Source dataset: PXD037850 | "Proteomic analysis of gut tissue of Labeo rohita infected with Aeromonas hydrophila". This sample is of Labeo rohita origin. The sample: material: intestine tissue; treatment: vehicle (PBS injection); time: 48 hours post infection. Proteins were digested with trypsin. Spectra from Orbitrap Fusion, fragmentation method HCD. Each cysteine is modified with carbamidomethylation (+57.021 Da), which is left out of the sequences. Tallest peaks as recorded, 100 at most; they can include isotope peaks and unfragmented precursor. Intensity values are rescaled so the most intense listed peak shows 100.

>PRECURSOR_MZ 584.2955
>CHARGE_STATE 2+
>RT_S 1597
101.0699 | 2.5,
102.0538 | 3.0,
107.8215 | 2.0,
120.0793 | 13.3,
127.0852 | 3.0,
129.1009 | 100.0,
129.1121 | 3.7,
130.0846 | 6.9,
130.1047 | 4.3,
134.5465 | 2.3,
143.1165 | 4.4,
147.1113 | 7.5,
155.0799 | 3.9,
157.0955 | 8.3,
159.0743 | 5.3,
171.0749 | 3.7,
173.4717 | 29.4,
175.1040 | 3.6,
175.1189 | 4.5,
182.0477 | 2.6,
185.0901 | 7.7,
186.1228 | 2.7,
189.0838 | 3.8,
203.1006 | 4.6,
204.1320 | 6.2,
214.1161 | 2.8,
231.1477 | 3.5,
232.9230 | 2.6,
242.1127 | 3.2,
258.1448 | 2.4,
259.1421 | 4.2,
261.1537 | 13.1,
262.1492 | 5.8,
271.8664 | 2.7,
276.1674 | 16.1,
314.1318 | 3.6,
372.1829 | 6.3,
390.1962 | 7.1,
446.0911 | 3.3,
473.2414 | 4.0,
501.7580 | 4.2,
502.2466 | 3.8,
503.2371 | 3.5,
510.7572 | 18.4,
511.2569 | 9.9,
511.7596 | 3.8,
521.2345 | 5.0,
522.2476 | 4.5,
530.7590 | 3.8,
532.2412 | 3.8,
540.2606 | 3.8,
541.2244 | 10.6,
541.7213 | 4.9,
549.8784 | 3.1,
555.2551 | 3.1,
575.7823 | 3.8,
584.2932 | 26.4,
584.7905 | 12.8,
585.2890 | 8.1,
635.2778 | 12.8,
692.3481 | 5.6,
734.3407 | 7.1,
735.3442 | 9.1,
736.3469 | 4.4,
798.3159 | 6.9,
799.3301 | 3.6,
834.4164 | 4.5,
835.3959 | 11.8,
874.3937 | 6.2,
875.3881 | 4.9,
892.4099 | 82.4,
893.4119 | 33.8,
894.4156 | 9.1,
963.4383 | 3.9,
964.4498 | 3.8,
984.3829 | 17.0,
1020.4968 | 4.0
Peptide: FKGTVNMEGGK, almost certain, 99%
Modifications: none
Chemical formula: C50H82N14O16S
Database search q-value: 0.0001
Source protein: Gastrotropin-like protein (ROHU_003058, A0A498LG54)
Residues whose order the peaks leave open: none
Marked peaks: 102.0538 [immonium E] | 120.0793 [immonium F] | 129.1009 [y1-H2O] | 130.0846 [y1-NH3] | 130.1047 [y1-H2O isotope] | 147.1113 [y1] | 159.0743 [internal-GT] | 186.1228 [y2-H2O] | 204.1320 [y2] | 214.1161 [internal-VN] | 258.1448 [internal-GTV] | 259.1421 [b2-NH3] | 261.1537 [y3] | 276.1674 [b2] | 372.1829 [y4-H2O] | 390.1962 [y4] | 501.7580 [y10-H2O++] | 502.2466 [y10-NH3++] | 510.7572 [y10++] | 511.2569 [y10++ isotope] | 511.7596 [y10++ 2nd isotope] | 521.2345 [y5] | 575.7823 [p-NH3++] | 584.2932 [p++] | 584.7905 [p++ isotope] | 585.2890 [p++ 2nd isotope] | 635.2778 [y6] | 734.3407 [y7] | 835.3959 [y8] | 874.3937 [y9-H2O] | 892.4099 [y9] | 893.4119 [y9 isotope] | 894.4156 [y9 2nd isotope] | 1020.4968 [y10]